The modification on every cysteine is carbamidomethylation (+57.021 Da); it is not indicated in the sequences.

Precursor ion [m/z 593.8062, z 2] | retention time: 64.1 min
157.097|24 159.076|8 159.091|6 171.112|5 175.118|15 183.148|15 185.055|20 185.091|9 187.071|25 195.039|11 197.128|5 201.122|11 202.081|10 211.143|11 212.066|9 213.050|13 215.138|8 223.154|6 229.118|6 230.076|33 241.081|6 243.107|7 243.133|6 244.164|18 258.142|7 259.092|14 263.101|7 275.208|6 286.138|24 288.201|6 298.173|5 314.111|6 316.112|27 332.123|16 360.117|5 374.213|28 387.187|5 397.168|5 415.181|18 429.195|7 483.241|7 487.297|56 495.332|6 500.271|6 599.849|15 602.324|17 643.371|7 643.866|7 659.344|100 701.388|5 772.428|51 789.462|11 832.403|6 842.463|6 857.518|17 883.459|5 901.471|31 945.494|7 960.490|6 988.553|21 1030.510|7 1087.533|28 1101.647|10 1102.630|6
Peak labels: 175.118 = y1, 374.213 = y4, 487.297 = y5, 602.324 = y6, 659.344 = y7, 772.428 = y8, 901.471 = y9, 1030.510 = y10, 1087.533 = y11, 157.097 = b2, 286.138 = b3, 415.181 = b4, 883.459 = y9-H2O, 397.168 = b4-H2O, 258.142 = a3, 387.187 = a4, 159.076 = int GE-CO, 171.112 = int LG, 187.071 = int GE, 201.122 = int DI-CO, 215.138 = int EL-CO, 229.118 = int DI, 241.081 = int EE-H2O, 243.133 = int EL, 259.092 = int EE, 316.112 = int GEE, 429.195 = int GEEL
Interpretation: VGEELGDIGAAR (0.99)
Formula: C49H83N15O19; Error: -0.9 ppm; Backbone bonds with an ion: 9 of 11; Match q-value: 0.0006; Measured neutral mass: 1185.598 Da; Residues the ladder does not order: G9-A11

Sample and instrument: For digestion, trypsin was used. Spectra were acquired by HCD fragmentation; the instrument was Q Exactive.